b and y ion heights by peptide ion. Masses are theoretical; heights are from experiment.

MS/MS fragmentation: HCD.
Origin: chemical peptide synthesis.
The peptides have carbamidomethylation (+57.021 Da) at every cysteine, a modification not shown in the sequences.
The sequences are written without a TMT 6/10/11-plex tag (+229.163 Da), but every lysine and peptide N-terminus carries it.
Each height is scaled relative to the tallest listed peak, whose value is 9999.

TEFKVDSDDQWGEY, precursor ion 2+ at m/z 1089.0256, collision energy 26
182.081=100 <y1>
311.124=100 <y2>
331.218=500 <b1>
368.145=200 <y3>
460.260=1100 <b2>
554.225=900 <y4>
607.329=300 <b3>
633.361=400 <b7²⁺>
682.283=900 <y5>
690.874=5097 <b8²⁺>
748.388=9999 <b9²⁺>
797.310=300 <y6>
812.417=6498 <b10²⁺>
905.457=6000 <b11²⁺>
933.967=3200 <b12²⁺>
964.587=500 <b4>
998.489=9901 <b13²⁺>
999.369=600 <y8>
1063.655=600 <b5>
1178.682=1700 <b6>
1380.741=400 <b8>
1495.768=500 <b9>
1623.827=100 <b10>

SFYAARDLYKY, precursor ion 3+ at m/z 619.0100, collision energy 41
182.081=900 <y1>
317.202=4199 <b1>
463.258=1100 <b6²⁺>
464.271=6601 <b2>
520.772=4099 <b7²⁺>
539.339=7299 <y2>
577.314=700 <b8²⁺>
579.329=700 <y7²⁺>
627.334=9999 <b3>
658.845=800 <b9²⁺>
696.380=1200 <y9²⁺>
698.371=9198 <b4>
702.402=6298 <y3>
769.408=5600 <b5>
769.914=1800 <y10²⁺>
815.486=3401 <y4>
930.513=3200 <y5>
1040.536=700 <b7>
1157.652=500 <y7>
1316.684=1000 <b9>

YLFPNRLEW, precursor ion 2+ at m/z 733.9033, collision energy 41
205.097=700 <y1>
393.234=7499 <b1>
506.318=9301 <b2>
510.795=1800 <b6²⁺>
567.337=300 <b7²⁺>
603.325=600 <y4>
631.858=400 <b8²⁺>
653.386=9999 <b3>
717.368=300 <y5>
814.421=2400 <y6>
864.482=1100 <b5>
961.489=1500 <y7>
1074.573=1500 <y8>

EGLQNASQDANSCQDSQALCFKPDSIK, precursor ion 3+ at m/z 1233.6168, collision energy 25
576.392=3999 <y3>
788.472=1999 <y5>
926.524=3999 <y12²⁺>
1172.574=1999 <b9>
1228.619=9999 <y17²⁺>
1264.138=1999 <y18²⁺>

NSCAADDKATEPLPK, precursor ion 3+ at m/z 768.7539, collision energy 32
344.213=1200 <b1>
376.276=1700 <y1>
431.245=700 <b2>
473.328=9999 <y2>
591.276=600 <b3>
660.835=1899 <b8²⁺>
662.313=700 <b4>
671.429=8398 <y8²⁺>
683.465=6699 <y4>
696.353=2199 <b9²⁺>
728.942=4899 <y9²⁺>
733.350=600 <b5>
746.877=1999 <b10²⁺>
786.456=500 <y10²⁺>
811.398=9901 <b11²⁺>
821.974=2400 <y11²⁺>
848.377=3501 <b6>
857.493=800 <y12²⁺>
859.925=1300 <b12²⁺>
913.556=1300 <y6>
916.467=4199 <b13²⁺>
937.508=600 <y13²⁺>
963.404=5097 <b7>
981.024=900 <y14²⁺>
984.593=1000 <y7>
1621.789=400 <b11>

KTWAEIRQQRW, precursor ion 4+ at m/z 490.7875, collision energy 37
205.097=400 <y1>
294.218=500 <b1²⁺>
344.742=700 <b2²⁺>
361.198=300 <y2>
387.212=100 <y5²⁺>
437.781=2600 <b3²⁺>
443.754=7402 <y6²⁺>
448.612=800 <b7³⁺>
473.300=3701 <b4²⁺>
489.257=700 <y3>
491.298=3000 <b8³⁺>
508.275=100 <y7²⁺>
533.984=1300 <b9³⁺>
537.821=9999 <b5²⁺>
543.794=800 <y8²⁺>
586.018=200 <b10³⁺>
617.315=1600 <y4>
636.833=400 <y9²⁺>
672.414=200 <b7²⁺>
687.357=800 <y10²⁺>
800.472=200 <b9²⁺>